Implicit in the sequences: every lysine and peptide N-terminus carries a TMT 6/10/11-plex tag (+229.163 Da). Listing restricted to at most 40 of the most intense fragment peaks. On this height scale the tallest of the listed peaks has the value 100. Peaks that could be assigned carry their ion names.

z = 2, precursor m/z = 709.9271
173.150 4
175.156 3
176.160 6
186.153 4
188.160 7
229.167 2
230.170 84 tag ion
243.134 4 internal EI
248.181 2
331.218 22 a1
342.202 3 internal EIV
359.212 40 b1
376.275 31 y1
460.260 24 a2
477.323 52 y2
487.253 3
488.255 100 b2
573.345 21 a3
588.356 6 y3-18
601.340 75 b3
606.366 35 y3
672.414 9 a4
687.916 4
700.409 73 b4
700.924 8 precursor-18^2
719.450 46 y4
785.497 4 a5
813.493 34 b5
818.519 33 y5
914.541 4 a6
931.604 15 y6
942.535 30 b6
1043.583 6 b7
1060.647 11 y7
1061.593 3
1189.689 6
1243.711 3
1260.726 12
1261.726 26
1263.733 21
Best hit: EEIVLETK - 99%
Chemical formula: C58[13C]8H113N11[15N]2O20
Share of listed intensity explained: 88%
Bonds covered: 7 of 7
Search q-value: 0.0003
Source protein: NADP-retinol dehydrogenase (CG30491;CG30495, Q7JUS1)
Organism: Drosophila melanogaster
Observed mass: 1417.840 Da

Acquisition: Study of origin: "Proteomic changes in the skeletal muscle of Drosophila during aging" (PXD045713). Derived from Drosophila melanogaster. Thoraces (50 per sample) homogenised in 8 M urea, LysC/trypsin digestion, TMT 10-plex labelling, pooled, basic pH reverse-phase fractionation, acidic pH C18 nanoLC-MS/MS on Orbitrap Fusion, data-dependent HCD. Recorded for this sample: run type: fraction series; strain: w1118; material: thorax (skeletal muscle), male; mixed conditions: age 1 week and 8 weeks; fraction: 4. The digesting enzyme was trypsin. Note that the data were acquired on Orbitrap Fusion with HCD fragmentation.